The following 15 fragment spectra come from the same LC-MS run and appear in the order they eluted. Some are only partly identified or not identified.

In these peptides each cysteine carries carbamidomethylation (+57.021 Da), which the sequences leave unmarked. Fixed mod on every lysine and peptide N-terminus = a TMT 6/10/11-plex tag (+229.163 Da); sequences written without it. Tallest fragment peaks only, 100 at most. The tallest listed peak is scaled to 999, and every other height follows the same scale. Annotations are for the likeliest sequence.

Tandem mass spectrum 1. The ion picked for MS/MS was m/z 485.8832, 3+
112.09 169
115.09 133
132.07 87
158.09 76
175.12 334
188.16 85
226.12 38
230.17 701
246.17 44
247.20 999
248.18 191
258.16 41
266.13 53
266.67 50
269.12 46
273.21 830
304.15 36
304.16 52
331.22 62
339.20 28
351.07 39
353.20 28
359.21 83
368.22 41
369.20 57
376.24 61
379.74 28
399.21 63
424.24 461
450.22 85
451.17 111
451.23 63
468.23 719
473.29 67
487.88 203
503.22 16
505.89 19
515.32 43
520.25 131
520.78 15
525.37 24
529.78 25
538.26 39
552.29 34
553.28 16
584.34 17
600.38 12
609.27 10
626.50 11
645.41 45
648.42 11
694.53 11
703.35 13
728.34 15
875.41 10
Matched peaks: 175.12 [y1+ +R]; 304.16 [y2+ +E]; 451.23 [y3+ +F]; 226.12 [y3++]; 359.21 [b1+ +E]; 515.32 [b2+ +R]; 158.09 [y1-NH3+]; 520.25 [y4-H3PO4+]; 584.34 [b3-H3PO4+]; 331.22 [a1+]; 112.09 [imm(R-NH3)]; 230.17 [whole tag]
What it could be:
1) ERS(ph)RS(ph)FER | 0.90
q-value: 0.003; Residues whose order the peaks leave open: S3-S5

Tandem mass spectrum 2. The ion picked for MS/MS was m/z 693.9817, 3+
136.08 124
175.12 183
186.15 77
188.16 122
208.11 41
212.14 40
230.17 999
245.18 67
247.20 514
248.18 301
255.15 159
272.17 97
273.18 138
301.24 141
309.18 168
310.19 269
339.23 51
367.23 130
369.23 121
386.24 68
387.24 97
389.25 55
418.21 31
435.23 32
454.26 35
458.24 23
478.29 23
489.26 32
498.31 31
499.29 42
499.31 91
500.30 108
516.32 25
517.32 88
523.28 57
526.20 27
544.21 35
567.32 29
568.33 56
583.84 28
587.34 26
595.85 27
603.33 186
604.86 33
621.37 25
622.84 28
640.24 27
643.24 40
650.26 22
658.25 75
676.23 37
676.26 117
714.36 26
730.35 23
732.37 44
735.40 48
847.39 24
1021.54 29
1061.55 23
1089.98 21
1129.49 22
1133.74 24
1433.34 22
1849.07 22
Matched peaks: 175.12 [y1+ +R]; 272.17 [y2+ +P]; 435.23 [y3+ +Y]; 603.33 [y5+ +PA]; 732.37 [y6+ +E]; 847.39 [y7+ +D]; 730.35 [y12++]; 367.23 [b1+ +H]; 454.26 [b2+ +S]; 255.15 [y2-NH3+]; 418.21 [y3-NH3+]; 714.36 [y6-H2O+]; 523.28 [b3-H3PO4+]; 339.23 [a1+]; 136.08 [imm(Y)]; 230.17 [whole tag]
What it could be:
1) HSS(ph)PTEERDEPAYPR | 0.95
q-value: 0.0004; Residues whose order the peaks leave open: P4-R8, P11-A12

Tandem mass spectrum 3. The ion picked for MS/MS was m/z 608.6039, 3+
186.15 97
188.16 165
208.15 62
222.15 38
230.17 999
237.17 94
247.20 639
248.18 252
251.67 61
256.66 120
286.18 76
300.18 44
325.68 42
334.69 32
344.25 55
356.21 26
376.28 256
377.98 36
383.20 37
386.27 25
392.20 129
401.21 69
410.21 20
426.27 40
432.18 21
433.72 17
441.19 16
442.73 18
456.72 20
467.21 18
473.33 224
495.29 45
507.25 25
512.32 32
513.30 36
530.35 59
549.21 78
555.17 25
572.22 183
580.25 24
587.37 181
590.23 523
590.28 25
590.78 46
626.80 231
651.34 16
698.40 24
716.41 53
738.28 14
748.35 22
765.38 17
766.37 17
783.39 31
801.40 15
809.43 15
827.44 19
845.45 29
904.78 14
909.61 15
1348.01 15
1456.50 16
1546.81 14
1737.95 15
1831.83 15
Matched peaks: 376.28 [y1+ +K]; 473.33 [y2+ +P]; 237.17 [y2++]; 530.35 [y3+ +G]; 587.37 [y4+ +G]; 716.41 [y5+ +E]; 845.45 [y6+ +E]; 386.27 [b1+ +R]; 222.15 [b2++ +G]; 698.40 [y5-H2O+]; 827.44 [y6-H2O+]; 426.27 [b2-NH3+]; 512.32 [b3-H3PO4+]; 256.66 [b3-H3PO4++]; 300.18 [b4-H3PO4++]; 441.19 [b6-H3PO4++]; 230.17 [whole tag]
What it could be:
1) RGS(ph)SS(ph)DEEGGPK | 0.65
2) RGSS(ph)S(ph)DEEGGPK | 0.30

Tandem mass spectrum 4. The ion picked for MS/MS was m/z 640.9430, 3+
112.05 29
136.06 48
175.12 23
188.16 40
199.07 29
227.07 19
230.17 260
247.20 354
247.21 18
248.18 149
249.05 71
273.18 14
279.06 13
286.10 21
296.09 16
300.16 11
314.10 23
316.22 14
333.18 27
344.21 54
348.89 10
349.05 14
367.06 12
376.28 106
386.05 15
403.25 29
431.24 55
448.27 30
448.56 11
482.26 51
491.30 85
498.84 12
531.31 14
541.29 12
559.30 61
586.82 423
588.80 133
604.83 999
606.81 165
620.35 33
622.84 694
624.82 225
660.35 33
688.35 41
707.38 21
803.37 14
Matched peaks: 376.28 [y1+ +K]; 491.30 [y2+ +D]; 620.35 [y3+ +E]; 707.38 [y4+ +S]; 344.21 [b1+ +N]; 431.24 [b2+ +S]; 559.30 [b3+ +Q]; 688.35 [b4+ +E]; 803.37 [b5+ +D]; 541.29 [b3-H2O+]; 316.22 [a1+]; 403.25 [a2+]; 531.31 [a3+]; 660.35 [a4+]; 230.17 [whole tag]
What it could be:
1) NSQEDS(ph)EDSEDK | 0.85
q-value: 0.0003; Residues whose order the peaks leave open: S6-D8

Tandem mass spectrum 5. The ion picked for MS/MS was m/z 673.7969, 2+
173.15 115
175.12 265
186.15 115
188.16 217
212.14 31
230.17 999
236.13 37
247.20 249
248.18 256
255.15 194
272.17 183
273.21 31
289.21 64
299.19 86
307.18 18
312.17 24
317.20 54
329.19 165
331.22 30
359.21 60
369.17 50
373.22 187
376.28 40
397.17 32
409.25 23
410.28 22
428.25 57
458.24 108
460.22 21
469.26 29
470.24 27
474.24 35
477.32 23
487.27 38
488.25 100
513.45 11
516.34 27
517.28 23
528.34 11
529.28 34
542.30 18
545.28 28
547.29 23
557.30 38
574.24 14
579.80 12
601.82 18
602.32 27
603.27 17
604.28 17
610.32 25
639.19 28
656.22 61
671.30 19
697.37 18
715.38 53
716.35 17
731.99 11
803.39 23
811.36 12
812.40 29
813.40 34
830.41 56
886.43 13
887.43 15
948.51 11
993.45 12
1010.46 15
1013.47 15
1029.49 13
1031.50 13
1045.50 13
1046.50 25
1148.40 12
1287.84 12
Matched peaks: 175.12 [y1+ +R]; 272.17 [y2+ +P]; 373.22 [y3+ +T]; 488.25 [y4+ +D]; 603.27 [y5+ +D]; 716.35 [y6+ +I]; 803.39 [y7+ +S]; 397.17 [b1+ +S(ph)]; 255.15 [y2-NH3+]; 470.24 [y4-H2O+]; 886.43 [y8-CH4SO+]; 369.17 [a1+]; 230.17 [whole tag]; 887.43 [y8-CH4SO+ isotope]
What it could be:
1) S(ph)M(ox)SIDDTPR | 0.95
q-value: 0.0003; Residues whose order the peaks leave open: none

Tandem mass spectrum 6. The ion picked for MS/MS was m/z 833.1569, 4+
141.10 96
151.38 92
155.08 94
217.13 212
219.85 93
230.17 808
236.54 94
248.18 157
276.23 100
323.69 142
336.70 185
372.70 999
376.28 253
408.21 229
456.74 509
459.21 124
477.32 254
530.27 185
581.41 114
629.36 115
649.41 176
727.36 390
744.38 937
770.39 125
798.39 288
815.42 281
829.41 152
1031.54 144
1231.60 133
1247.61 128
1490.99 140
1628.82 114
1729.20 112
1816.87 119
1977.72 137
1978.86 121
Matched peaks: 376.28 [y1+ +K]; 477.32 [y2+ +T]; 649.41 [y4+ +TA]; 629.36 [b4+]; 744.38 [b5+ +D]; 372.70 [b5++]; 815.42 [b6+ +A]; 408.21 [b6++]; 456.74 [b7++ +P]; 530.27 [b8++ +F]; 727.36 [b5-NH3+]; 798.39 [b6-NH3+]; 155.08 [internal PG]; 230.17 [whole tag]
What it could be:
1) RGEGDAPFSEPGTTSTQRPSS(ph)PETATK | 0.30
2) RGEGDAPFS(ph)EPGTTSTQRPSSPETATK | 0.10
3) RGEGDAPFSEPGTTS(ph)TQRPSSPETATK | 0.10
4) RGEGDAPFSEPGTTSTQRPS(ph)SPETATK | 0.10

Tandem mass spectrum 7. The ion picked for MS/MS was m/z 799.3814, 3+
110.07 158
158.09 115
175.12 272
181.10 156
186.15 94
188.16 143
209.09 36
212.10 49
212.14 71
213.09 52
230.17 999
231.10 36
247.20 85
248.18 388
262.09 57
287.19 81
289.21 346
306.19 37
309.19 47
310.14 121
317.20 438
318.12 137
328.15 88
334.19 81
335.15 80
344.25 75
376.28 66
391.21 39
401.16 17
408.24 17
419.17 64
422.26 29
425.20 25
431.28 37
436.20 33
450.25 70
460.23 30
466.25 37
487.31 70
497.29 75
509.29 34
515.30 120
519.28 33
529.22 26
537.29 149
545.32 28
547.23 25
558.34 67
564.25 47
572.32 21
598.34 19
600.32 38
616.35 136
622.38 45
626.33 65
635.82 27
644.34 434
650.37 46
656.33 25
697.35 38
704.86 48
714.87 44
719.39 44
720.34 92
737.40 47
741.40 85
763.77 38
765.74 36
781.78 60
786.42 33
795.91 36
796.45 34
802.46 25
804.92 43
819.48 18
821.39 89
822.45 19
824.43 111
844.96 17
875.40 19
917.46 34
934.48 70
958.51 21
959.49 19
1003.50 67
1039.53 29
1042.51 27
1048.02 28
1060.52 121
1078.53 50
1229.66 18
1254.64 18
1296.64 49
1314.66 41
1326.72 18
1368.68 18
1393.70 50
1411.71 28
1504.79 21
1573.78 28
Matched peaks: 175.12 [y1+ +R]; 335.15 [y2+ +C]; 436.20 [y3+ +T]; 564.25 [y4+ +Q]; 720.34 [y6+ +GV]; 821.39 [y7+ +T]; 934.48 [y8+ +L]; 317.20 [b1+ +S]; 515.30 [b3+ +PT]; 644.34 [b4+ +E]; 741.40 [b5+ +P]; 158.09 [y1-NH3+]; 318.12 [y2-NH3+]; 419.17 [y3-NH3+]; 547.23 [y4-NH3+]; 1003.50 [y9-H3PO4+]; 1060.52 [y10-H3PO4+]; 497.29 [b3-H2O+]; 626.33 [b4-H2O+]; 824.43 [b6-CH4SO+]; 289.21 [a1+]; 487.31 [a3+]; 616.35 [a4+]; 310.14 [internal PTE-H2O]; 328.15 [internal PTE]; 408.24 [internal PPRG]; 425.20 [internal PTEP]; 230.17 [whole tag]
What it could be:
1) SPTEPM(ox)PPRGS(ph)LTGVQTCR | 0.95
Residues whose order the peaks leave open: P2-T3, M6-S11, G14-V15

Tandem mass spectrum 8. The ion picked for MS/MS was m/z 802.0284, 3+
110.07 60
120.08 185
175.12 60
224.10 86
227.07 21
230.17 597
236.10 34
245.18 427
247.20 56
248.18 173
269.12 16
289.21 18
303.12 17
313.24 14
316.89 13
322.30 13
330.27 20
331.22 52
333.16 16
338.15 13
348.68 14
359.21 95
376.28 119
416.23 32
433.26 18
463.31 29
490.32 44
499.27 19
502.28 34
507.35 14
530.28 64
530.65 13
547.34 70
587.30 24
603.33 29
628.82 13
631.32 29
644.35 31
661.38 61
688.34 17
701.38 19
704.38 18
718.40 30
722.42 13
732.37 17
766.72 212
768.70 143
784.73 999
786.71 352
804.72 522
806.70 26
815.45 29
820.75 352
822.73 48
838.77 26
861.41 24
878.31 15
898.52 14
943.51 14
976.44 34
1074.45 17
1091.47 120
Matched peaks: 376.28 [y1+ +K]; 490.32 [y2+ +N]; 547.34 [y3+ +G]; 661.38 [y4+ +N]; 718.40 [y5+ +G]; 815.45 [y6+ +P]; 359.21 [b1+ +E]; 416.23 [b2+ +G]; 530.28 [b3+ +N]; 631.32 [b4+ +T]; 732.37 [b5+ +T]; 861.41 [b6+ +E]; 976.44 [b7+ +D]; 1091.47 [b8+ +D]; 644.35 [y4-NH3+]; 701.38 [y5-NH3+]; 1074.45 [b8-NH3+]; 331.22 [a1+]; 502.28 [a3+]; 603.33 [a4+]; 704.38 [a5+]; 120.08 [imm(F)]; 230.17 [whole tag]
What it could be:
1) EGNTTEDDFPSS(ph)PGNGNK | 0.80
2) EGNTTEDDFPS(ph)SPGNGNK | 0.20

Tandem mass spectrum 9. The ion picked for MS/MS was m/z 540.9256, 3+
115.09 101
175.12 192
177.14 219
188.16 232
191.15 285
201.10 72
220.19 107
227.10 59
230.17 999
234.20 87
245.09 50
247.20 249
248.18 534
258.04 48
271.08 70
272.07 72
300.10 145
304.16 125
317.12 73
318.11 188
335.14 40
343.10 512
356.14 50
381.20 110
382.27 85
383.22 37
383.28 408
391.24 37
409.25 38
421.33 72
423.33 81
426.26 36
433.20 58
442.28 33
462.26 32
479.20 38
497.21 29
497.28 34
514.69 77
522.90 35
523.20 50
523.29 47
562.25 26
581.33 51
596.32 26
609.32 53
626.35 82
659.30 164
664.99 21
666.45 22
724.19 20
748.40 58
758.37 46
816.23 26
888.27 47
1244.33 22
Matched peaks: 175.12 [y1+ +R]; 304.16 [y2+ +E]; 433.20 [y3+ +E]; 562.25 [y4+ +E]; 659.30 [y5+ +P]; 758.37 [y6+ +V]; 462.26 [b2-H3PO4+]; 609.32 [b3-H3PO4+]; 383.22 [b4-H3PO4++]; 230.17 [whole tag]
What it could be:
1) YS(ph)FRVPEEER | 0.90
Residues whose order the peaks leave open: Y1-R4

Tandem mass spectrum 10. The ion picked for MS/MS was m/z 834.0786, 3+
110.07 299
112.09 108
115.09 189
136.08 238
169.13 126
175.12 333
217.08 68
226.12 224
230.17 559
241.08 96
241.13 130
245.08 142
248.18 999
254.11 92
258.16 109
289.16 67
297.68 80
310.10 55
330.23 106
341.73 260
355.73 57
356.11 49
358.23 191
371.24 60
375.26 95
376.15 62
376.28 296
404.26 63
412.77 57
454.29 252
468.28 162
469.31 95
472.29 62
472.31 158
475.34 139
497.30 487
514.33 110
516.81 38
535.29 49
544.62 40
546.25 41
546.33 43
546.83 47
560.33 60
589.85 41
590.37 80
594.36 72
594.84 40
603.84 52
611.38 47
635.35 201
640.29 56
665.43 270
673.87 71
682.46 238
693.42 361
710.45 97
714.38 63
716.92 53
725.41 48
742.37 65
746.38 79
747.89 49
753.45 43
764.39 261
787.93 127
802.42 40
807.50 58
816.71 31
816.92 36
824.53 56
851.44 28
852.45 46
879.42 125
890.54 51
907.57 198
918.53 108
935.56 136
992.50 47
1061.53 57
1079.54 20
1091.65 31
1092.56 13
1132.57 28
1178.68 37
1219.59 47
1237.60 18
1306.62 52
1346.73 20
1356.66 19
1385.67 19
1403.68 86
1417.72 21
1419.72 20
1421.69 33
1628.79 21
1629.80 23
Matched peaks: 175.12 [y1+ +R]; 358.23 [b1+ +Q]; 514.33 [b2+ +R]; 611.38 [b3+ +P]; 710.45 [b4+ +V]; 355.73 [b4++]; 807.50 [b5+ +P]; 404.26 [b5++]; 935.56 [b6+ +Q]; 468.28 [b6++]; 516.81 [b7++ +P]; 560.33 [b8++ +S]; 603.84 [b9++ +S]; 258.16 [y2-CH4SO+]; 371.24 [y3-CH4SO+]; 472.29 [y4-CH4SO+]; 635.35 [y5-CH4SO+]; 764.39 [y6-CH4SO+]; 879.42 [y7-CH4SO+]; 992.50 [y8-CH4SO+]; 497.30 [b2-NH3+]; 594.36 [b3-NH3+]; 297.68 [b3-NH3++]; 693.42 [b4-NH3+]; 918.53 [b6-NH3+]; 594.84 [b9-H2O++]; 1346.73 [b11-H3PO4+]; 673.87 [b11-H3PO4++]; 787.93 [b13-H3PO4++]; 852.45 [b14-H3PO4++]; 330.23 [a1+]; 682.46 [a4+]; 907.57 [a6+]; 112.09 [imm(R-NH3)]; 136.08 [imm(Y)]; 230.17 [whole tag]
What it could be:
1) QRPVPQPSSAS(ph)LDEYTLM(ox)R | 0.65
2) QRPVPQPSS(ph)ASLDEYTLM(ox)R | 0.30

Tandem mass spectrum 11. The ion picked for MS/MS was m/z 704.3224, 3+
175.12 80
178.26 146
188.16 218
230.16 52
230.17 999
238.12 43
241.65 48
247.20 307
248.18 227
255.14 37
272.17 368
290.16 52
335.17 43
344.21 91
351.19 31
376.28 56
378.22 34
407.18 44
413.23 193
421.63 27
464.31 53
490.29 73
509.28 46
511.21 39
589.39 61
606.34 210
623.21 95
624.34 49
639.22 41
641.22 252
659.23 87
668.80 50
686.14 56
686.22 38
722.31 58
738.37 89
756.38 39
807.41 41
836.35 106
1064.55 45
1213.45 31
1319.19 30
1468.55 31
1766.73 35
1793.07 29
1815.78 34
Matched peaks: 175.12 [y1+ +R]; 272.17 [y2+ +P]; 344.21 [b1+ +N]; 511.21 [b2+ +S(ph)]; 722.31 [b4+ +PN]; 836.35 [b5+ +N]; 255.14 [y2-NH3+]; 509.28 [y5-H3PO4+]; 606.34 [y6-H3PO4+]; 807.41 [y8-H3PO4+]; 1064.55 [y11-H3PO4+]; 413.23 [b2-H3PO4+]; 738.37 [b5-H3PO4+]; 230.17 [whole tag]
What it could be:
1) NS(ph)PNNISGISNPPGT(ph)PR | 0.50
2) NS(ph)PNNISGIS(ph)NPPGTPR | 0.45

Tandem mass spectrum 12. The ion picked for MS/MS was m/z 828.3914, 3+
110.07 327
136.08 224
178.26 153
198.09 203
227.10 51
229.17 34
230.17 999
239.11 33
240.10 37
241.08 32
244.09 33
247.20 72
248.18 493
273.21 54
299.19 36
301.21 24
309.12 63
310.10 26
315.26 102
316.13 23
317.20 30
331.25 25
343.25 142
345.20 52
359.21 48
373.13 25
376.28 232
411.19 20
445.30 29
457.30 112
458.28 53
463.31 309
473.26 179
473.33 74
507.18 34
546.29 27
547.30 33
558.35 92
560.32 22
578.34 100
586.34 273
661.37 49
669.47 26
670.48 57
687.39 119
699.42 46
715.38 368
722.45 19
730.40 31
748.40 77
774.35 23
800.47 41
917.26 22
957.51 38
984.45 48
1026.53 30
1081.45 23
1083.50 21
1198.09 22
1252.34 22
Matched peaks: 376.28 [y1+ +K]; 463.31 [y2+ +S]; 578.34 [y3+ +D]; 343.25 [b1+ +I]; 457.30 [b2+ +N]; 586.34 [b3+ +E]; 715.38 [b4+ +E]; 957.51 [b6+ +LE]; 445.30 [y2-H2O+]; 560.32 [y3-H2O+]; 661.37 [y4-CH4SO+]; 1026.53 [b7-H2O+]; 315.26 [a1+]; 558.35 [a3+]; 687.39 [a4+]; 373.13 [internal NEE]; 136.08 [imm(Y)]; 230.17 [whole tag]
What it could be:
1) INEELESQYQQS(ph)M(ox)DSK | 0.45
2) INEELES(ph)QYQQSM(ox)DSK | 0.35
3) INEELESQY(ph)QQSM(ox)DSK | 0.10

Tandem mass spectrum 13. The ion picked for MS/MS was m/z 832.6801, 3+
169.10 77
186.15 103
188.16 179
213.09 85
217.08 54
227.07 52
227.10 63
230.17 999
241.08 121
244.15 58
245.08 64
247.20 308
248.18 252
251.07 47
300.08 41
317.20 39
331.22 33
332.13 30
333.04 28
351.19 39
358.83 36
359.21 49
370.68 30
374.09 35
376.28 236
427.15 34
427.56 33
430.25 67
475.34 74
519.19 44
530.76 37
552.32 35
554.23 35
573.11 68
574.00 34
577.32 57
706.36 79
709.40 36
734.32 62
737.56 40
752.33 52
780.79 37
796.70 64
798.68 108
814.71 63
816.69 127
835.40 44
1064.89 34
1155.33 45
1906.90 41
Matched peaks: 709.40 [y7+]; 359.21 [b1+ +E]; 430.25 [b2+ +A]; 577.32 [b3+ +F]; 706.36 [b4+ +E]; 835.40 [b5+ +E]; 331.22 [a1+]; 230.17 [whole tag]
What it could be:
1) EAFEEM(ox)EGTS(ph)PSS(ph)PPPSGVR | 0.45
2) EAFEEM(ox)EGTSPS(ph)S(ph)PPPSGVR | 0.10
3) EAFEEM(ox)EGTS(ph)PS(ph)SPPPSGVR | 0.10
4) EAFEEM(ox)EGT(ph)SPSS(ph)PPPSGVR | 0.10

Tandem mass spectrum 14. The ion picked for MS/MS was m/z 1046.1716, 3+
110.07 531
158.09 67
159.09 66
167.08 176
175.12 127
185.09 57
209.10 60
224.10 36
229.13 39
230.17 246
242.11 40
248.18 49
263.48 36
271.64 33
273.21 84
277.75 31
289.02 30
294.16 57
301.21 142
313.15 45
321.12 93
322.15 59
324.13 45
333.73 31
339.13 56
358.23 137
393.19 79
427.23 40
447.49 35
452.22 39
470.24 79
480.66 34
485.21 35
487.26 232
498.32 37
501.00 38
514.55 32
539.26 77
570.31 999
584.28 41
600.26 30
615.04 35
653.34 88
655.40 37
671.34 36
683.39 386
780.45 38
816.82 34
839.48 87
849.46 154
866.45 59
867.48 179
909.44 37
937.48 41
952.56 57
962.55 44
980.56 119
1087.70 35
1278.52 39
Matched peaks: 175.12 [y1+ +R]; 487.26 [y5+]; 301.21 [b1+ +A]; 358.23 [b2+ +G]; 570.31 [b4+ +PD]; 683.39 [b5+ +L]; 780.45 [b6+ +P]; 867.48 [b7+ +S]; 980.56 [b8+ +L]; 158.09 [y1-NH3+]; 229.13 [y2-NH3+]; 470.24 [y5-NH3+]; 653.34 [y7-H3PO4+]; 866.45 [y10-H3PO4+]; 937.48 [y11-H3PO4+]; 849.46 [b7-H2O+]; 962.55 [b8-H2O+]; 273.21 [a1+]; 655.40 [a5+]; 839.48 [a7+]; 952.56 [a8+]; 167.08 [internal PS-H2O]; 185.09 [internal PS]; 209.10 [internal HA]; 224.10 [internal PGS-H2O]; 242.11 [internal PGS]; 313.15 [internal PGSA]; 322.15 [internal PSH]; 393.19 [internal PSHA]; 110.07 [imm(H)]; 159.09 [imm(W)]; 230.17 [whole tag]
What it could be:
1) AGPDLPSLPSHALEDEGWAAAAPS(ph)PGSAR | 0.90
Residues whose order the peaks leave open: P3-D4, P9-S24, P25-A28

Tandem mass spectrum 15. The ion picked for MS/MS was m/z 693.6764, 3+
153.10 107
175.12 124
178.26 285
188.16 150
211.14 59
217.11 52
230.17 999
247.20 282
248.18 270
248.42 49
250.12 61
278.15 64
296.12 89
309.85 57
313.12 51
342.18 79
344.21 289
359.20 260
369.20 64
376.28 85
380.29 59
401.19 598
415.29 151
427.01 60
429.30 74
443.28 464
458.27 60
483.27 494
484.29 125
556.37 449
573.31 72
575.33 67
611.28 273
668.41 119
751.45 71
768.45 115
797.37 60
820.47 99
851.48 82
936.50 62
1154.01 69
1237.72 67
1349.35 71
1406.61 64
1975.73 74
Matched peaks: 175.12 [y1+ +R]; 359.20 [y3+ +PS]; 458.27 [y4+ +V]; 668.41 [y6+ +PL]; 344.21 [b1+ +N]; 443.28 [b2+ +V]; 556.37 [b3+ +I]; 768.45 [b5+ +PD]; 342.18 [y3-NH3+]; 751.45 [y7-H3PO4+]; 851.48 [b6-H3PO4+]; 415.29 [a2+]; 230.17 [whole tag]
What it could be:
1) NVIPDT(ph)PPST(ph)PLVPSR | 0.80
2) NVIPDTPPS(ph)T(ph)PLVPSR | 0.10
3) NVIPDT(ph)PPS(ph)TPLVPSR | 0.05

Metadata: Taxonomy: Homo sapiens. The study asks how the orphan receptor GPR146 shapes protein abundance and phosphorylation signalling in human SGBS preadipocytes. Control and GPR146 knockdown cells (three replicates each) were multiplexed with TMT6plex and analysed as total proteome input and as TiO2-enriched phosphopeptides, each fractionated by high-pH reversed phase. Conditions of this sample: strain: SGBS; material: preadipocyte cells; extract: TiO2-enriched phosphopeptides; multiplexed conditions: control and GPR146 knockdown, 3 replicates each. Peptides were produced with trypsin as the protease. Instrument used: Orbitrap Fusion Lumos. Fragmentation used: HCD.